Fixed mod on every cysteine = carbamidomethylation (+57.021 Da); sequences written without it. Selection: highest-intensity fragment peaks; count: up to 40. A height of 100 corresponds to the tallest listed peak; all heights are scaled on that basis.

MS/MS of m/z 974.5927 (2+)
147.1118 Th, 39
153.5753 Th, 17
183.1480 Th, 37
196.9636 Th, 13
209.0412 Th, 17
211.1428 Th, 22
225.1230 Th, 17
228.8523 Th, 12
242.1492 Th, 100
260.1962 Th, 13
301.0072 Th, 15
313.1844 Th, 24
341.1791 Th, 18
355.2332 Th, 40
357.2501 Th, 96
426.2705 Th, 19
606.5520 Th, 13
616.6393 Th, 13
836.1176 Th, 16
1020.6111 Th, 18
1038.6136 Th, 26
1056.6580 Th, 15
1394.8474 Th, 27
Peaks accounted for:
m/z 147.11: y1 +K
m/z 260.20: y2 +I
m/z 357.25: y3 +P
m/z 1394.85: y13
m/z 242.15: b2 +IQ
m/z 355.23: b3 +L
m/z 426.27: b4 +A
m/z 1038.61: y10-H2O
m/z 225.12: b2-NH3
m/z 183.15: int(PI-CO)
m/z 211.14: int(PI)
m/z 313.18: int(QLA)
Best match: IQLAQPIKELGTVTVPIK
Confidence: fairly high
PTMs: none | Chemical formula: C90H158N22O25 | Precursor mass error: -3.1 ppm | Cleavages seen: 7 of 17 | Protein match: Large ribosomal subunit protein bL9 (rplI, A0A0K2G6G8) | Protein positions: 114-131 | Taxon: Nitrospira moscoviensis | Neutral mass: 1947.171 Da | Order taken from the database: I1-Q2, P6-V15

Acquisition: In terms of species, the sample is from Nitrospira moscoviensis. Experimental condition: run type: fraction series; strain: M-1; genome: NZ_CP011801.1; material: cells; medium: NOB mineral salts medium with nitrite; setting: membrane bioreactor, steady state; extract: soluble protein fraction, high pH reversed-phase fractionated; fraction: high pH fraction 7. Digestion of the proteins employed trypsin. The instrument in this experiment was Q Exactive.